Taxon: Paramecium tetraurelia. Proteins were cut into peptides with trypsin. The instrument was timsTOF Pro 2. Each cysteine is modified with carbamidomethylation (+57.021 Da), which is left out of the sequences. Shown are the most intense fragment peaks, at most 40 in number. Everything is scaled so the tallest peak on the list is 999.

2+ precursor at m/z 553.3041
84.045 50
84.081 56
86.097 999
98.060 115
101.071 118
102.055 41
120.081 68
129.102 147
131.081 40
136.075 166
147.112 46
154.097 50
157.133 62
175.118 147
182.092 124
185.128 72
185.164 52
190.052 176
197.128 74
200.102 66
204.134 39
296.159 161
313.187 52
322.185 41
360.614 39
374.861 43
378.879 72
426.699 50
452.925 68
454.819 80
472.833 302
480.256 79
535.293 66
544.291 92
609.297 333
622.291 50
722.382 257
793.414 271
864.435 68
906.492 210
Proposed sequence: QALAIEAYAR - confident, 99%
Modified residues: none
Molecular formula: C49H80N14O15
Explained intensity: 65%
Cleavages seen: 6 of 9
Measured neutral mass: 1104.594 Da
Marked peaks: y1 = 175.118; y4 = 480.256; y5 = 609.297; y6 = 722.382; y7 = 793.414; y8 = 906.492; b2 = 200.102; b3 = 313.187; b2-H2O = 182.092; b3-NH3 = 296.159; a1 = 101.071; precursor-H2O++ = 544.291; int. AL-CO = 157.133; int. AL = 185.128; Imm-E-H2O = 84.045; Imm-L/I = 86.097; Imm-E = 102.055; Imm-Y = 136.075